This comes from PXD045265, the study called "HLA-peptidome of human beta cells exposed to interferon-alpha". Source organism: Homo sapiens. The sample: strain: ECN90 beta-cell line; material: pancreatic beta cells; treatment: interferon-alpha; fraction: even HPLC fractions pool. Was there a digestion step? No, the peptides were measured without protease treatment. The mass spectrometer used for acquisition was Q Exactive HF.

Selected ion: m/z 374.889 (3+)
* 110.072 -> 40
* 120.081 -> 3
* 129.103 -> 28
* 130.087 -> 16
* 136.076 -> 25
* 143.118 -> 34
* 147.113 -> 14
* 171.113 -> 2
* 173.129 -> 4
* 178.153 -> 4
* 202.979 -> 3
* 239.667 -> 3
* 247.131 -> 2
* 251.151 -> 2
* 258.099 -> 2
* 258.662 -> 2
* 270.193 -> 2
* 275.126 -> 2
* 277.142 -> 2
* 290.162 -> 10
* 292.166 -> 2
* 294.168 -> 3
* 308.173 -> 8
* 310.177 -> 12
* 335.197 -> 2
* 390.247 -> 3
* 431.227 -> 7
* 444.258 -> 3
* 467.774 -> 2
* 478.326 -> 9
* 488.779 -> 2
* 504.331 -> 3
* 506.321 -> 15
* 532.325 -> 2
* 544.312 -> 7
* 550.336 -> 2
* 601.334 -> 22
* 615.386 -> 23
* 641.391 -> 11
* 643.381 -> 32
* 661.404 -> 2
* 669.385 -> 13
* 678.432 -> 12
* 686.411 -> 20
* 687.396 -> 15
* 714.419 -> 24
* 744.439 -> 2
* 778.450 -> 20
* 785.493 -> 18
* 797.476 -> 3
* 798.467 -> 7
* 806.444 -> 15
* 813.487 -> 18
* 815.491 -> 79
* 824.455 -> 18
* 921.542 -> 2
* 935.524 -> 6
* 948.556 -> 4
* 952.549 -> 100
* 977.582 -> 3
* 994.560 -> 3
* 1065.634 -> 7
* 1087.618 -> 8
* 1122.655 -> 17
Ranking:
1. GLHHRLVYK	99%
Mods: none
Molecular formula: C52H83N17O11
Calculated mass: 1121.6458 Da
Matched intensity: 70%
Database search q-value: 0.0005
Protein match: Lathosterol oxidase (SC5D, O75845)
Residues the ladder does not order: none
Peaks accounted for: {"110.072": "imm H", "129.103": "y1-H2O", "130.087": "y1-NH3", "136.076": "imm Y", "143.118": "a2", "147.113": "y1", "171.113": "b2", "247.131": "internal-HH-CO", "251.151": "internal-LH", "270.193": "internal-RL", "275.126": "internal-HH", "290.162": "b3-H2O", "292.166": "b5-H2O++", "294.168": "internal-HR", "308.173": "b3", "310.177": "y2", "431.227": "internal-HHR", "488.779": "b8++", "506.321": "internal-HRLV", "532.325": "internal-RLVY", "544.312": "internal-LHHR", "601.334": "b5", "661.404": "y5-NH3", "678.432": "y5", "714.419": "b6", "785.493": "a7", "798.467": "y6-NH3", "813.487": "b7", "815.491": "y6", "935.524": "y7-NH3", "952.549": "y7", "1065.634": "y8", "1122.655": "prec"}